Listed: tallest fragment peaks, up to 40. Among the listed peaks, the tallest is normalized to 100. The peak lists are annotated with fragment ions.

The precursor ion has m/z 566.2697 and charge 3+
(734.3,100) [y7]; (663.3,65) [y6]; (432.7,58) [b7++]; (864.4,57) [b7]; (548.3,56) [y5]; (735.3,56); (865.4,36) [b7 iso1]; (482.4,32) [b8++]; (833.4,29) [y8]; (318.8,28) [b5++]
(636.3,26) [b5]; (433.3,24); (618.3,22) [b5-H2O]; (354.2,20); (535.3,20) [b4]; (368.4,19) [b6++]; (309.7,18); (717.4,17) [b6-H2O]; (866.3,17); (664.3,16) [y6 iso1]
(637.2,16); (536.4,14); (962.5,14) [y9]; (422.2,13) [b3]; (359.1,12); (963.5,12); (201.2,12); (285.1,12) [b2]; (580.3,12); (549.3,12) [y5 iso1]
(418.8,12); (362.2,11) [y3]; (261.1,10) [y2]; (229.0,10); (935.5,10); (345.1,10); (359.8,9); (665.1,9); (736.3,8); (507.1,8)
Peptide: M(+15.99)HHLTVEVADGETNK, probability 99%
Modifications: oxidation on M1
Monoisotopic mass: 1695.7886 Da
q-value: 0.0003
Measured neutral mass: 1695.787 Da
Termini: one end was not made by the enzyme
Residues whose order the peaks leave open: M1-H2, G11-E12, N14-K15

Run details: Source species: Arabidopsis thaliana. The sample: genotype: DCS5 overexpression (YFP tag); treatment: immunoprecipitation bait DCS5 (YFP tag). Proteins were subjected to digestion with trypsin. Run on Orbitrap Fusion, fragmented with HCD. Fragment m/z values are accurate only to about 0.5.